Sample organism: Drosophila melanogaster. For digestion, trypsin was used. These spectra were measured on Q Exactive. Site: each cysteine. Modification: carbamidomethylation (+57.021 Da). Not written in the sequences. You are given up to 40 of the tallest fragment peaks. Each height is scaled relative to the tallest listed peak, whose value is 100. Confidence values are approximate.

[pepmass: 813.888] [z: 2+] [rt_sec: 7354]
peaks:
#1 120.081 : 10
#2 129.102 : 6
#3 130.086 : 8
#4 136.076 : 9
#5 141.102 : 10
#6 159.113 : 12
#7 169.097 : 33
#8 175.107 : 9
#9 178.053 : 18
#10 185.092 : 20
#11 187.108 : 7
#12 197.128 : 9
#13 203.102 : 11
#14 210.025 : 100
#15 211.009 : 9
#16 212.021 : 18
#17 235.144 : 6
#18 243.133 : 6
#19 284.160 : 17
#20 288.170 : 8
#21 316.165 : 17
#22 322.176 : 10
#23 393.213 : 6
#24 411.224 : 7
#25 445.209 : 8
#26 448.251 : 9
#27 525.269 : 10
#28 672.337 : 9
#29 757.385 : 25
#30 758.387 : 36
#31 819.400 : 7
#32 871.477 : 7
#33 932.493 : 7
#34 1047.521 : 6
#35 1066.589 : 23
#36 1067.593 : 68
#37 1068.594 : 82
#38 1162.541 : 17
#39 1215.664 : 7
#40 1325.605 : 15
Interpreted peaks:
y4: 525.269
y5 +F: 672.337
y6 +F: 819.400
y7 +L: 932.493
y8 +D: 1047.521
y9 +N(+0.98): 1162.541
y10 +Y: 1325.605
b2 +TT: 203.102
y1-H2O: 129.102
y1-NH3: 130.086
b2-H2O: 185.092
b3-H2O: 284.160
a2: 175.107
immonium F: 120.081
immonium Y: 136.076
Best hit: TTVYN(+0.98)DLFFYNTK (fairly high, 95%)
Theoretical neutral mass: 1625.7613 Da
Intensity explained: 23%
Bond coverage: 8 of 12
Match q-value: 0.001
From protein: LD47970p (anon-WO0172774.58, Q9VTZ7)
Location: 96-108
Taxon: Drosophila melanogaster
Precursor neutral mass: 1625.761 Da
Order taken from the database: Y10-K13